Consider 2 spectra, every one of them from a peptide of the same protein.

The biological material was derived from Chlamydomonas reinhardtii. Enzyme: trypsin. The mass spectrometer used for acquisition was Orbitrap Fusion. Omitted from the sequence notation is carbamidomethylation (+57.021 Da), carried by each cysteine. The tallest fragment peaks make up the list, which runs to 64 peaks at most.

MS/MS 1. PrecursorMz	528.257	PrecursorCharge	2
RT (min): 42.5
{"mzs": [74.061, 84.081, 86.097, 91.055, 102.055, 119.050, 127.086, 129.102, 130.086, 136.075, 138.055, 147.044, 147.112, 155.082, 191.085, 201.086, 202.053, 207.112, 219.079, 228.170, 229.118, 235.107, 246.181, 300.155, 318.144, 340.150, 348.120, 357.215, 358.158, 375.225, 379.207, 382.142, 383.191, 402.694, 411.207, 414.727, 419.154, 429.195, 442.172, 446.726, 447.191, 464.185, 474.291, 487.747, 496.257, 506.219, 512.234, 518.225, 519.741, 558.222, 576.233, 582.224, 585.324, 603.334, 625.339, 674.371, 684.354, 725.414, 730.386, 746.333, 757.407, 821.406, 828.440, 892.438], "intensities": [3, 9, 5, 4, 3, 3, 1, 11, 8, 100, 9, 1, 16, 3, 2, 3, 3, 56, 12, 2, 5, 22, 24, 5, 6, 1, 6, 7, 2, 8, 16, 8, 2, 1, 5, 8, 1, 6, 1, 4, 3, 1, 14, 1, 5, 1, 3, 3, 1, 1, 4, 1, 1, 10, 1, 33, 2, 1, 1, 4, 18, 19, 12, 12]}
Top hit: YAM[Oxidation]AEVEVK (confident, 99%)
Fragment assignments: imm(K-NH3) = 84.081 | imm(E) = 102.055 | y1-H2O = 129.102 | y1-NH3 = 130.086 | imm(Y) = 136.075 | y1 = 147.112 | int(AM[Oxidation]-CO) = 191.085 | int(AE) = 201.086 | a2 = 207.112 | int(AM[Oxidation]) = 219.079 | y2-H2O = 228.170 | int(EV) = 229.118 | b2 = 235.107 | y2 = 246.181 | int(AEV) = 300.155 | b3-CH4SO = 318.144 | int(EVE-H2O) = 340.150 | int(M[Oxidation]AE) = 348.120 | y3-H2O = 357.215 | int(EVE) = 358.158 | y3 = 375.225 | y7-CH4SO 2+ = 379.207 | b3 = 382.142 | y7-NH3 2+ = 402.694 | y7 2+ = 411.207 | y8-CH4SO 2+ = 414.727 | int(AEVE) = 429.195 | y8 2+ = 446.726 | int(M[Oxidation]AEV) = 447.191 | y4 = 474.291 | precursor-CH4SO 2+ = 496.257 | b5-CH4SO = 518.225 | precursor-NH3 2+ = 519.741 | b5 = 582.224 | y5-H2O = 585.324 | y5 = 603.334 | y6 = 674.371 | b7-CH4SO = 746.333 | y7-CH4SO = 757.407 | y7 = 821.406 | y8-CH4SO = 828.440 | y8 = 892.438

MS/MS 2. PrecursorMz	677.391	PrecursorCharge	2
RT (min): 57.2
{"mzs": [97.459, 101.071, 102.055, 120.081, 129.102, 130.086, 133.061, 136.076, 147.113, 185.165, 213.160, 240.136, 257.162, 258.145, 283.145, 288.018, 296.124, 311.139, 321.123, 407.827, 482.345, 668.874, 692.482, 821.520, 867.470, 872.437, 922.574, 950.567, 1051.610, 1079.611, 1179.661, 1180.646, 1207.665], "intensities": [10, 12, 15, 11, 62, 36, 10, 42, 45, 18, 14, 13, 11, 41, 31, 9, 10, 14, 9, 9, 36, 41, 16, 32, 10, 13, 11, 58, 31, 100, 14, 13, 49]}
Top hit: VLIRPIEEEQK (confident, 99%)
Fragment assignments: imm(Q) = 101.071 | imm(E) = 102.055 | y1-H2O = 129.102 | y1-NH3 = 130.086 | y1 = 147.113 | a2 = 185.165 | b2 = 213.160 | y2-H2O = 257.162 | y2-NH3 = 258.145 | b4 = 482.345 | precursor-NH3 2+ = 668.874 | b6 = 692.482 | b7 = 821.520 | y7 = 872.437 | a8 = 922.574 | b8 = 950.567 | a9 = 1051.610 | b9 = 1079.611 | b10 = 1207.665

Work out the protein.
Uncharacterized protein (CHLRE_16g673729v5, A8J3C3).

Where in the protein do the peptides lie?
VLIRPIEEEQK (48-58), YAMAEVEVK (103-111).

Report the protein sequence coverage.
20 out of 128 residues (16%).